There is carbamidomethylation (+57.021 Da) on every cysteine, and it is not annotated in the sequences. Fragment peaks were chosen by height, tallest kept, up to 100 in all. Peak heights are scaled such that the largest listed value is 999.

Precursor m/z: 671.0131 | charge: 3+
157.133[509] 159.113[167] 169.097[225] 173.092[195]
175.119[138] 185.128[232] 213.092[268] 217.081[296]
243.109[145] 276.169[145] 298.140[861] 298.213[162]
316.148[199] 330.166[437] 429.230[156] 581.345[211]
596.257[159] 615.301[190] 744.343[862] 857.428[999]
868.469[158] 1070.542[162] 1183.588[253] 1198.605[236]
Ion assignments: y1 +R 175.12, y2 +T 276.17, y5 +AMH 615.30, y6 +E 744.34, y7 +I 857.43, y9 +NV 1070.54, y11 +GA 1198.61, b3 +VSE 316.15, b4 +L 429.23, b2-H2O 169.10, b3-H2O 298.14, a2 159.11, internal IA-CO 157.13, internal IA 185.13, internal SE 217.08, internal GAN 243.11, internal LIA 298.21, internal SEL 330.17
Putative peptide: VSELIAEAGANVIEAMHTR (high)
Modifications: none; Molecular formula: C85H143N25O29S; Calculated mass: 2010.0204 Da; Error: -1.5 ppm; Intensity explained: 83%; Bond coverage: 9 of 18; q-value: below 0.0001; Precursor neutral mass: 2010.017 Da

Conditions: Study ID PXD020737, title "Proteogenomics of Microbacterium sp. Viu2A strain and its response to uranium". Species sampled: Microbacterium sp. Sample conditions: strain: Viu2A. Digestion of the proteins employed trypsin. Note that the instrument was Q Exactive HF.